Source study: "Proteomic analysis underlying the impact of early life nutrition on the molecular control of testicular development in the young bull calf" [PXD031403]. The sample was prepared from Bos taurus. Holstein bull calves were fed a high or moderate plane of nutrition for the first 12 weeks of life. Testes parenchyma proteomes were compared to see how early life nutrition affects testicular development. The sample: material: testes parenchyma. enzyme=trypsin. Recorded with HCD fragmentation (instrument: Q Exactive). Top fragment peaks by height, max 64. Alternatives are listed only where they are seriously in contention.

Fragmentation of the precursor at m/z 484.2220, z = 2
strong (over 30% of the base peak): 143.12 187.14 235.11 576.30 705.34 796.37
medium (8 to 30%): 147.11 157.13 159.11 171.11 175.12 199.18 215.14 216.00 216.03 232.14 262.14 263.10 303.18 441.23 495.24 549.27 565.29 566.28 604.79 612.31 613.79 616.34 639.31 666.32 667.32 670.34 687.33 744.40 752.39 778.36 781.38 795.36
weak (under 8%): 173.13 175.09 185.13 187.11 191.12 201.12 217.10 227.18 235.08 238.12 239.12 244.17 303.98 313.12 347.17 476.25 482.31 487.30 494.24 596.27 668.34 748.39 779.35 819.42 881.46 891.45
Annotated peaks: a2 (235.11), y7 (705.34), y6 (576.30), y7-H2O (687.33), b2 (263.10), y2 (262.14), y1 (147.11)
Best candidate: DFEGSGLDK - high, 99%
Modifications: none | Theoretical neutral mass: 966.4294 Da | Mass error: +0.0 ppm | Bond coverage: 4 of 8 | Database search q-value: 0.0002 | From protein: Tubulin-specific chaperone C (TBCC, Q3SZE9) | Protein positions: 301-309 | Taxon: Bos taurus | Residues the ladder does not order: D1-F2, G4-L7
Likely co-fragmented peptide: LLESEHQELQAR [z=3] - y1 (175.12), b2 (227.18), y4 (487.30), y5 (616.34), y6 (744.40), y7 (881.46)